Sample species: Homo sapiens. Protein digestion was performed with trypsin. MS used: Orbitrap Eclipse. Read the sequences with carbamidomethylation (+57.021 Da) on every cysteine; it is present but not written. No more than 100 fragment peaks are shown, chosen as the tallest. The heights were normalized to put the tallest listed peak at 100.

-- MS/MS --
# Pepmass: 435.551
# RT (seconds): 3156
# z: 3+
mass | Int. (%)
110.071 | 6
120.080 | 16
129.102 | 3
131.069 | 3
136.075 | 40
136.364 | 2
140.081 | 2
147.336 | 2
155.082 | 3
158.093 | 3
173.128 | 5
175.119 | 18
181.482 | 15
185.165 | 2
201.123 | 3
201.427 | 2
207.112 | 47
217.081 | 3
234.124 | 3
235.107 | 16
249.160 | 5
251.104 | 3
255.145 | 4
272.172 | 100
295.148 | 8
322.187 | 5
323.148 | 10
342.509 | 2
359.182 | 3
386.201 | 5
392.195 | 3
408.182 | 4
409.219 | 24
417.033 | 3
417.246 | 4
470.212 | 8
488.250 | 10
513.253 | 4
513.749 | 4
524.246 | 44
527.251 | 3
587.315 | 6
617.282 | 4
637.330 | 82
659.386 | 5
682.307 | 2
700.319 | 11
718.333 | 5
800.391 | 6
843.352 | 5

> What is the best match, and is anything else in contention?
ANHFFTVTDPR [confident]

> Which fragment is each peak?
- imm(H), 110.071
- imm(F), 120.080
- a2, 158.093
- int. TV-CO, 173.128
- y1, 175.119
- int. TV, 201.123
- int. TD, 217.081
- y2-NH3, 255.145
- y2, 272.172
- a3, 295.148
- b3, 323.148
- y7-H2O²⁺, 409.219
- b4, 470.212
- y4, 488.250
- y5, 587.315
- b5, 617.282
- b6-H2O, 700.319
- b6, 718.333

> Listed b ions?
b3, b4, b5 and b6.

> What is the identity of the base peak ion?
m/z 272.172 is due to y2, that is, the last 2 residues (PR), charge 1+.